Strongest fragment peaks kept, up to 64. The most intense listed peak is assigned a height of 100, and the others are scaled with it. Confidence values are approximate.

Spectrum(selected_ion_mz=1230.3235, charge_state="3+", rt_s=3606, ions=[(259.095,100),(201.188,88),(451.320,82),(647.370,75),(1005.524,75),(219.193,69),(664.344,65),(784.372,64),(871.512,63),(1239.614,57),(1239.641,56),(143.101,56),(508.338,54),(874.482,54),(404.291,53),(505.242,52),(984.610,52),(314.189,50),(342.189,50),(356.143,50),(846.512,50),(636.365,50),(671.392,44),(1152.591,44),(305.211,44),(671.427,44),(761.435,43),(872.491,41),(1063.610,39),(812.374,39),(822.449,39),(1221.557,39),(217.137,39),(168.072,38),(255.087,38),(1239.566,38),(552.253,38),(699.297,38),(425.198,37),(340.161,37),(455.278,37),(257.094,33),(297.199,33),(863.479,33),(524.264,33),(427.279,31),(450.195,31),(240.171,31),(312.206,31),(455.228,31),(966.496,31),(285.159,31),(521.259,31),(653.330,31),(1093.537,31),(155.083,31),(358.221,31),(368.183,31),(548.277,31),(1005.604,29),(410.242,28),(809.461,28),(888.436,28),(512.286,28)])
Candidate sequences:
1. [iTRAQ8plex]-VAGDNIMM[Oxidation]SPPFIISPEEVDELISIYGK[iTRAQ8plex]: high
2. [iTRAQ8plex]-VAGDNIM[Oxidation]MSPPFIISPEEVDELISIYGK[iTRAQ8plex]: very low
The site of the modification is ambiguous.
PTMs: an iTRAQ 8-plex tag on the N-terminus, oxidation on M8 and an iTRAQ 8-plex tag on K28; Mass error: +6.7 ppm; Intensity explained: 24%; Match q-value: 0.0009; Precursor neutral mass: 3687.949 Da; Stretches of unproven order: V1-D4, N5-I6, P10-L22, S24-I25
Peak annotations, assuming the first: y1 +K[iTRAQ8plex] = 451.320; y2 +G = 508.338; y3 +Y = 671.392; y5 +SI = 871.512; y6 +I = 984.610; b4 = 647.370; b6 +NI = 874.482; b7 +M = 1005.524; b8 +M[Oxidation] = 1152.591; b9 +S = 1239.614; int PEE = 356.143; whole tag = 305.211

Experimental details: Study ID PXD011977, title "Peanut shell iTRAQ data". Sample species: Arachis hypogaea. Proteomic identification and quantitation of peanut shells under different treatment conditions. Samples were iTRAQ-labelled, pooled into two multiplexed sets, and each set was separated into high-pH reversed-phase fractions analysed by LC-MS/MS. Sample details: run type: fraction series; material: shell; extract: high-pH reversed-phase peptide fraction; itraq channels: mixed treatment conditions. Enzymatic digestion was performed using trypsin. Note that the instrument was TripleTOF 5600.